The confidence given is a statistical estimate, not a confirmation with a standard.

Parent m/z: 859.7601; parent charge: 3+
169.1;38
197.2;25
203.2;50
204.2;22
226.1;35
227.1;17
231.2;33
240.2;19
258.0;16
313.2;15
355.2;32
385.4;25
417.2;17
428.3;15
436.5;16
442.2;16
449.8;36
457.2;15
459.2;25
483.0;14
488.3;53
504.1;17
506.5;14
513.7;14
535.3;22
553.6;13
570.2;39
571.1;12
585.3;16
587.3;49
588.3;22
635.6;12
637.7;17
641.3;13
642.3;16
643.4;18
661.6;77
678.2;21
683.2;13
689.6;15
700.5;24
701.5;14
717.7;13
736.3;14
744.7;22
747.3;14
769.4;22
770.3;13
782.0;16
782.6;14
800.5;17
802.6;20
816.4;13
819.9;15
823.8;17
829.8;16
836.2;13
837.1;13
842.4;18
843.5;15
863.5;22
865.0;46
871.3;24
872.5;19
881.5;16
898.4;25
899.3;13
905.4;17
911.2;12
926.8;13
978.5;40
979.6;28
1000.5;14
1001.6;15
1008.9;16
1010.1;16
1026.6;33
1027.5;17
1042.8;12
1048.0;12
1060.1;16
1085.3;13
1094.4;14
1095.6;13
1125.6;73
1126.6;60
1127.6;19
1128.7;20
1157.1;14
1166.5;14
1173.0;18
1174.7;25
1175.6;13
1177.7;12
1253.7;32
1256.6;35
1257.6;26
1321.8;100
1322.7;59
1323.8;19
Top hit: MVPQESQAQEQPVFDYLVANVGK
Confidence in the match: 99%
PTMs: none
Precursor mass error: +0.1 ppm
Explained intensity: 37%
Bonds covered: 11 of 22
From protein: Pyruvate:ferredoxin oxidoreductase (Ccel_0016, B8I3S7)
Location: 771-793
Taxon: Ruminiclostridium cellulolyticum
Order not fixed by the main ion series: M1-V2, P3-E5, S6-Q11, P12-V13, N20-V21, G22-K23
Fragment assignments:
a2: 203.2
y2: 204.2
b2: 231.2
y4: 417.2
y5: 488.3
b5: 585.3
y6: 587.3
y6 isotope: 588.3
y12++: 661.6
y7: 700.5
y7 isotope: 701.5
b7 or b14++: 800.5
y8: 863.5
y9: 978.5
y9 isotope: 979.6
y10: 1125.6
y10 isotope: 1126.6
b11: 1256.6
b11 isotope: 1257.6
y12: 1321.8
y12 isotope: 1322.7

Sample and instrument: The sample: organism: Ruminiclostridium cellulolyticum + Desulfovibrio vulgaris + Methanospirillum hungatei + Methanosaeta concilii; strain: H10 + Hildenborough + JF-1 + GP6; material: cells (quad-culture cell pellet); medium: modified VM medium with 10 g/L cellulose. Protein digestion was performed with trypsin. Acquisition details: instrument LTQ Orbitrap Elite, fragmentation HCD. Fragment masses are of low resolution, good to about 0.5 m/z.